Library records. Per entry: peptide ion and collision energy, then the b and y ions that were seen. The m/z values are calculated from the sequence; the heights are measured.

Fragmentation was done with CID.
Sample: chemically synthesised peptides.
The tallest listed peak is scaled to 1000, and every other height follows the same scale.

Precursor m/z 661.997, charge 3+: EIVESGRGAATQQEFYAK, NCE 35
218.150 : 53 <y(2)>,
243.134 : 53 <b(2)>,
342.202 : 26 <b(3)>,
381.213 : 132 <y(3)>,
457.224 : 79 <y(7) 2+>,
485.751 : 53 <b(10) 2+>,
507.748 : 263 <y(8) 2+>,
528.282 : 132 <y(4)>,
536.275 : 53 <b(11) 2+>,
543.267 : 158 <y(9) 2+>,
558.277 : 53 <b(5)>,
600.304 : 79 <b(12) 2+>,
607.296 : 26 <y(11) 2+>,
713.857 : 342 <y(13) 2+>,
728.855 : 26 <b(14) 2+>,
757.373 : 631 <y(14) 2+>,
785.383 : 368 <y(6)>,
802.389 : 53 <b(15) 2+>,
821.895 : 895 <y(15) 2+>,
871.429 : 1000 <y(16) 2+>,
883.921 : 53 <b(16) 2+>,
899.458 : 26 <b(9)>,
913.441 : 184 <y(7)>,
919.439 : 105 <b(17) 2+>,
970.495 : 53 <b(10)>,
1014.489 : 132 <y(8)>,
1085.526 : 79 <y(9)>

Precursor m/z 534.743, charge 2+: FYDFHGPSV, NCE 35
205.118 : 20 <y(2)>,
302.171 : 20 <y(3)>,
311.139 : 160 <b(2)>,
322.164 : 20 <y(6) 2+>,
359.193 : 40 <y(4)>,
384.161 : 20 <b(6) 2+>,
426.166 : 120 <b(3)>,
432.687 : 20 <b(7) 2+>,
461.209 : 60 <y(8) 2+>,
476.203 : 210 <b(8) 2+>,
496.251 : 170 <y(5)>,
573.234 : 10 <b(4)>,
643.320 : 140 <y(6)>,
710.293 : 90 <b(5)>,
758.347 : 1000 <y(7)>,
767.315 : 30 <b(6)>,
864.367 : 20 <b(7)>,
921.410 : 110 <y(8)>,
951.400 : 70 <b(8)>

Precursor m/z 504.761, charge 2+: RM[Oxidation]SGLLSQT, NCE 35
248.124 : 71 <y(2)>,
304.144 : 36 <b(2)>,
335.156 : 286 <y(3)>,
337.686 : 107 <b(6) 2+>,
381.202 : 143 <b(7) 2+>,
391.176 : 71 <b(3)>,
445.232 : 1000 <b(8) 2+>,
448.240 : 357 <y(4)>,
561.324 : 286 <y(5)>,
674.365 : 750 <b(6)>,
761.397 : 250 <b(7)>,
889.456 : 179 <b(8)>

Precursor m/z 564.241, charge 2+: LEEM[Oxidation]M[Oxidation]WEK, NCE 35
243.134 : 290 <b(2)>,
276.155 : 50 <y(2)>,
372.177 : 60 <b(3)>,
443.178 : 110 <y(6) 2+>,
462.235 : 90 <y(3)>,
507.699 : 80 <y(7) 2+>,
519.212 : 40 <b(4)>,
609.270 : 100 <y(4)>,
666.247 : 30 <b(5)>,
756.305 : 170 <y(5)>,
852.327 : 40 <b(6)>,
885.348 : 1000 <y(6)>,
981.369 : 200 <b(7)>,
1014.391 : 100 <y(7)>

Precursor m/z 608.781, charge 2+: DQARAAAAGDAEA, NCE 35
290.135 : 20 <y(3)>,
315.130 : 10 <b(3)>,
405.162 : 30 <y(4)>,
462.183 : 100 <y(5)>,
464.218 : 40 <b(10) 2+>,
471.231 : 40 <b(4)>,
499.736 : 150 <b(11) 2+>,
533.220 : 120 <y(6)>,
542.268 : 60 <b(5)>,
564.257 : 1000 <b(12) 2+>,
675.294 : 10 <y(8)>,
684.342 : 200 <b(7)>,
746.332 : 20 <y(9)>,
755.379 : 200 <b(8)>,
812.401 : 60 <b(9)>,
927.428 : 80 <b(10)>,
973.470 : 30 <y(11)>,
998.465 : 140 <b(11)>

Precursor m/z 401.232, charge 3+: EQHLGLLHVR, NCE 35
206.127 : 20 <y(3) 2+>,
262.669 : 10 <y(4) 2+>,
274.187 : 10 <y(2)>,
347.722 : 70 <y(6) 2+>,
395.167 : 1000 <b(3)>,
404.264 : 30 <y(7) 2+>,
411.246 : 40 <y(3)>,
472.793 : 70 <y(8) 2+>,
524.330 : 10 <y(4)>

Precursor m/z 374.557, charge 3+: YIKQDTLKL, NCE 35
132.102 : 20 <y(1)>,
237.668 : 30 <y(4) 2+>,
260.197 : 50 <y(2)>,
267.158 : 10 <b(4) 2+>,
277.155 : 220 <b(2)>,
295.181 : 40 <y(5) 2+>,
324.671 : 120 <b(5) 2+>,
359.211 : 70 <y(6) 2+>,
405.250 : 40 <b(3)>,
423.258 : 1000 <y(7) 2+>,
474.329 : 140 <y(4)>,
479.800 : 460 <y(8) 2+>,
495.785 : 30 <b(8) 2+>,
533.308 : 20 <b(4)>,
589.356 : 40 <y(5)>,
648.335 : 20 <b(5)>,
717.414 : 20 <y(6)>,
862.467 : 10 <b(7)>